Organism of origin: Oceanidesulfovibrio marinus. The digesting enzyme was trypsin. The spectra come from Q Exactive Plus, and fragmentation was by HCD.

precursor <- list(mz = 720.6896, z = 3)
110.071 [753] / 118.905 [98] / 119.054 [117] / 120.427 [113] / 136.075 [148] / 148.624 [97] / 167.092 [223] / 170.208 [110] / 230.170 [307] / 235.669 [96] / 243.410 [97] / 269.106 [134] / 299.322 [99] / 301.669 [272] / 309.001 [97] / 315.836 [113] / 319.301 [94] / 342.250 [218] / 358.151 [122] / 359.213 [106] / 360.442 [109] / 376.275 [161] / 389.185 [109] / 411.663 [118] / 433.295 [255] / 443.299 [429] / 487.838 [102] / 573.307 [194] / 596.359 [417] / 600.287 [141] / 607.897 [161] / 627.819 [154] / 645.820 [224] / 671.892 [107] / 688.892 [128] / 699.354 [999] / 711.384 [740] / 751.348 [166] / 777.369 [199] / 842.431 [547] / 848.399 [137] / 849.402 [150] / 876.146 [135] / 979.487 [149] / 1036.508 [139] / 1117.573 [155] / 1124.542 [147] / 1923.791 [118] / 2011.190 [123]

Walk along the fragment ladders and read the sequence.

Since the precursor at m/z 720.6896 has charge 3+, its neutral mass is 2159.047 Da.

y ladder as read from the C-terminus, with water plus a proton (19.018) as the base:
y1 376.275: +357.257 = K(+229.16)
y2 433.295: +57.020 = G
y3 596.359: +163.064 = Y
y4 711.384: +115.025 = D
y5 842.431: +131.047 = M
y6 979.487: +137.056 = H
y7 1036.508: +57.021 = G
How far from the last y ion to MH+? 1123.55 = an unresolved gap

b series from the N-terminal end, starting value H+ (1.007):
b1 359.213: +358.206 = E with the terminal +229.16
b3 573.307: +214.094 = a mass that would fit D + V
b5 777.369: +204.062 = a mass that would fit G + M(+15.99)
b6 848.399: +71.030 = A
b8 1124.542: +276.143 = a mass that would fit L/I + Y

These steps get as far as [TMT6plex]-E[gap 214.094][gap 204.062]A[gap 276.143]GHMDYGK[TMT6plex], leaving the gaps open.

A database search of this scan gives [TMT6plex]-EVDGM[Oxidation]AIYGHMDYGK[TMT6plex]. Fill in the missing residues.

Gap 214.094 -> VD (214.095)
Gap 204.062 -> GM[Oxidation] (204.057)
Gap 276.143 -> IY (276.147)
The peptide's calculated mass is 2159.043 Da.

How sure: high, 99%
Peak labels:
376.275  y1
433.295  y2
596.359  y3
711.384  y4
842.431  y5
979.487  y6
1036.508  y7
600.287  y8^2
359.213  b1
573.307  b3
777.369  b5
848.399  b6
1124.542  b8
1117.573  b9-CH4SO
699.354  p-CH4SO^3
269.106  int HM
358.151  int YGH
389.185  int GM[Oxidation]AI
110.071  imm(H)
136.075  imm(Y)
230.170  whole tag
849.402  b6+i